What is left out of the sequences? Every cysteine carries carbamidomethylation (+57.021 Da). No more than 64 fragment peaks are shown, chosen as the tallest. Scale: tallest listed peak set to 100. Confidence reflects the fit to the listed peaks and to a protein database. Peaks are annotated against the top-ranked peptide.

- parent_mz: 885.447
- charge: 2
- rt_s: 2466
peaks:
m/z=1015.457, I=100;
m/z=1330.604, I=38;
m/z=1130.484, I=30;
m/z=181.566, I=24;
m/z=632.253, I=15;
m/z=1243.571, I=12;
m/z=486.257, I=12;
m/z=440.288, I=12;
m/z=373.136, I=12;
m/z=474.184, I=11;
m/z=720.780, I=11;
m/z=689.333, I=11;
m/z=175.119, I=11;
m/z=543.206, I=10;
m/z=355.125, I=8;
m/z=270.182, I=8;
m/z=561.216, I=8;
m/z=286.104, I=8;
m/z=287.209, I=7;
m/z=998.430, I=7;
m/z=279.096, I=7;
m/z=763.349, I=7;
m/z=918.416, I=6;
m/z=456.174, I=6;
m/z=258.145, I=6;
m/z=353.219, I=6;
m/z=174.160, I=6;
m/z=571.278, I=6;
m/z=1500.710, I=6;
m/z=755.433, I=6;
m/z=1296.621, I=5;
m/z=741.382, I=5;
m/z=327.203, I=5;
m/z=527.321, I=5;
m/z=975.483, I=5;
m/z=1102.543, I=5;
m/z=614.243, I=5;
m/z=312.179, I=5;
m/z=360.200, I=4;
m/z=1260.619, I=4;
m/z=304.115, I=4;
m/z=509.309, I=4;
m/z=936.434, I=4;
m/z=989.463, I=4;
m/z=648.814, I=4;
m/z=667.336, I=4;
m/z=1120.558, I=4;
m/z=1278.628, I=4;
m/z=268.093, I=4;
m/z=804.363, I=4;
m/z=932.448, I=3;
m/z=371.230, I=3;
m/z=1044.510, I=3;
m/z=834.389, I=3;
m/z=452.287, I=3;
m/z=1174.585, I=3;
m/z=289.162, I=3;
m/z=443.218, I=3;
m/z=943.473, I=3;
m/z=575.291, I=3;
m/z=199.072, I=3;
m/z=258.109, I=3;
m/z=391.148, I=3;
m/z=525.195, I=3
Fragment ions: 175.12 [y1+], 289.16 [y2+], 360.20 [y3+], 575.29 [y5+], 689.33 [y6+], 804.36 [y7+], 1015.46 [y9+], 1130.48 [y10+], 1243.57 [y11+], 1330.60 [y12+], 1500.71 [y13+], 270.18 [b3+], 440.29 [b4+], 527.32 [b5+], 755.43 [b7+], 998.43 [y9-NH3+], 509.31 [b5-H2O+], 258.15 [internal K[Acetyl]S], 327.20 [internal GVK[Acetyl]], 353.22 [internal K[Acetyl]SL-H2O], 371.23 [internal K[Acetyl]SL], 486.26 [internal K[Acetyl]SLD]
Proposed sequence: LGVK[Acetyl]SLDPNDNNTANR (99%)
Modified residues: acetylation on K4
Theoretical neutral mass: 1768.8704 Da
Matched intensity: 54%
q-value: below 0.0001
Species: Saccharomyces cerevisiae
Observed mass: 1768.879 Da

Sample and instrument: In terms of species, the sample is from Saccharomyces cerevisiae. The sample: material: cells; medium: medium lacking leucine and uracil. The proteins underwent trypsin digestion. The mass spectrometer used was Orbitrap Eclipse, with HCD as the fragmentation method.